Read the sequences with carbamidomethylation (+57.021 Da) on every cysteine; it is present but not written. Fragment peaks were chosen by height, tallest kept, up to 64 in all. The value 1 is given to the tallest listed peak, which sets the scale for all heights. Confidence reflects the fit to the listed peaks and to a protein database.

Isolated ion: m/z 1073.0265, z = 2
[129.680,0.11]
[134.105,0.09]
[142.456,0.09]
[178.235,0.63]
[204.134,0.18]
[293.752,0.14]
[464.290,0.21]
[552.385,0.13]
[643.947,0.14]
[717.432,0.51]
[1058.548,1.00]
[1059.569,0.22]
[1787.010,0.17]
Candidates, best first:
* NAMGLCQLAQPDEPGVFIGK [60%]
Neutral mass: 2144.038 Da
Peaks accounted for:
y10	1058.55
y7	717.43
y4	464.29
y2	204.13

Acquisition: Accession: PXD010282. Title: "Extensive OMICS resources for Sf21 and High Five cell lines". The study covers Spodoptera frugiperda and Trichoplusia ni. Sample details: strain: High Five; material: cells; extract: tryptic peptides, high pH reversed-phase prefractionated; method: MaxQuant Andromeda peak list, HCD FTMS. Digestion protease: trypsin. The peak lists were processed by MaxQuant, which moves fragments of known charge to their 1+ m/z.